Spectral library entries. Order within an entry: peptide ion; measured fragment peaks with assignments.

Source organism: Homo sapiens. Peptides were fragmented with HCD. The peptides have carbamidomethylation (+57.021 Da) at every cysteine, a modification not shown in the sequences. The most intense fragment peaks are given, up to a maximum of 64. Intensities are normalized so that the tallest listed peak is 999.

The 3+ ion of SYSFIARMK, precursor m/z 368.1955
101.060 28
107.049 23
107.967 19
111.117 37
119.049 27
120.081 276 Imm-F
121.065 16
129.102 40 y1-H2O
130.086 42 y1-NH3
135.068 22
136.076 443 Imm-Y
147.113 54 y1
149.045 24
155.068 24
160.076 50
162.091 46
167.055 106
178.086 137
185.165 10
207.113 623 SF-CO internal
211.005 32
211.119 24
223.108 999 a2
233.165 56
235.108 161 SF internal
251.103 53 b2
255.031 33
299.061 81
307.076 18
327.077 108
341.229 17 IAR internal
377.196 37
380.161 19
434.254 32 y3
490.280 39
505.291 270 y4
575.330 17
600.364 16
601.348 10 y5-NH3
618.375 360 y5
765.444 37 y6
852.473 27 y7
Confidence: near certain